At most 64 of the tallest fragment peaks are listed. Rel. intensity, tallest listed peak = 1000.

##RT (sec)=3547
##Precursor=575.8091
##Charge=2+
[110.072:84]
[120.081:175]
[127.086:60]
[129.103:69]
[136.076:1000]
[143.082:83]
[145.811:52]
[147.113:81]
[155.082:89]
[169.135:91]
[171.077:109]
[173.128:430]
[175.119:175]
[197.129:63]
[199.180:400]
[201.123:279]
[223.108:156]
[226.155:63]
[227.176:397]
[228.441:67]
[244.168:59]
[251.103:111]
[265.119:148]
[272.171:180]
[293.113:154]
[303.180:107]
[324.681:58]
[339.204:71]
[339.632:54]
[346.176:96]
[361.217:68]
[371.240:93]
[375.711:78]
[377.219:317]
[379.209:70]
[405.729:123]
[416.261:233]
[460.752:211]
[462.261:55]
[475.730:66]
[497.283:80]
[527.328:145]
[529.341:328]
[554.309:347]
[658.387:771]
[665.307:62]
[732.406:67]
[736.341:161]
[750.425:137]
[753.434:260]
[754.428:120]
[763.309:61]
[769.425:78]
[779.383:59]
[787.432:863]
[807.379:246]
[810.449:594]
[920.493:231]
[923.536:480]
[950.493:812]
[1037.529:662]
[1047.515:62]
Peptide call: LSYEELLQR, very high
Calculated mass: 1149.6030 Da; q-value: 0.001; Protein match: Inter-alpha-trypsin inhibitor heavy chain 5 (Itih5, M0RAR2); Protein positions: 201-209; Species: Rattus norvegicus; Measured neutral mass: 1149.604 Da; Residues whose order the peaks leave open: none
Fragment assignments: Y immonium 136.08, a2+ 173.13, y1+ 175.12, int LL-CO 199.18, b2+ 201.12, int SY-CO 223.11, int LL 227.18, int SY 251.10, int YE-CO 265.12, int YE 293.11, y2+ 303.18, b3-H2O+ 346.18, y3+ 416.26, y4+ 529.34, y5+ 658.39, y6-H2O+ 769.43, y6+ 787.43, y7+ 950.49, y8+ 1037.53

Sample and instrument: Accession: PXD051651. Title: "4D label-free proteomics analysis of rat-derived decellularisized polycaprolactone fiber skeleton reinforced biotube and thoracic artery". The sample originates from Rattus norvegicus. Proteins were digested with trypsin. Instrument: Orbitrap Fusion (fragmentation by HCD).